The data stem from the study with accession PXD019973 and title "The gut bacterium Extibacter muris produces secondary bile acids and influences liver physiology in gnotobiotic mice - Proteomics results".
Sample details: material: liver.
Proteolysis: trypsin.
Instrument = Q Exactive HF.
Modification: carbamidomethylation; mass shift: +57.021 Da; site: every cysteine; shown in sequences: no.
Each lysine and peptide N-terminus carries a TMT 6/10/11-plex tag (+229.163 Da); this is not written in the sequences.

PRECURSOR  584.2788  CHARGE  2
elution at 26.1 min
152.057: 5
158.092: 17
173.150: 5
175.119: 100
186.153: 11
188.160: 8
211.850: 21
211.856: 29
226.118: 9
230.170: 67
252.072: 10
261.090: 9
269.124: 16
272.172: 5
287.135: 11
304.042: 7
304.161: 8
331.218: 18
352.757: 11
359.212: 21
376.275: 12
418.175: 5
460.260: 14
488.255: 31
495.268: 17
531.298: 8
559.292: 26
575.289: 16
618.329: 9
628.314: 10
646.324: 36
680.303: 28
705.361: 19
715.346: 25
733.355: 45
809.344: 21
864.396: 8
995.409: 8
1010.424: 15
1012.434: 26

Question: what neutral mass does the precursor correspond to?
1166.543 Da; that is (m/z − 1.00728) times 2.

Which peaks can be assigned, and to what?
175.119 (y1) | 230.170 (tag ion) | 733.355 (b5) | 646.324 (b4) | 488.255 (b2) | 680.303 (y6) | 559.292 (b3) | 715.346 (b5-H2O) | 359.212 (b1) | 809.344 (y7) | 705.361 (a5) | 331.218 (a1) | 158.092 (y1-NH3) | 460.260 (a2) | 287.135 (y2-NH3) | 628.314 (b4-H2O) | 618.329 (a4) | 261.090 (int. ME) | 864.396 (b6) | 531.298 (a3) | 304.161 (y2) | 418.175 (y3-NH3)

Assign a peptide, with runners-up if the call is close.
1. EEASSMER | 0.99

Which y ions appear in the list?
y1, y2, y6 and y7.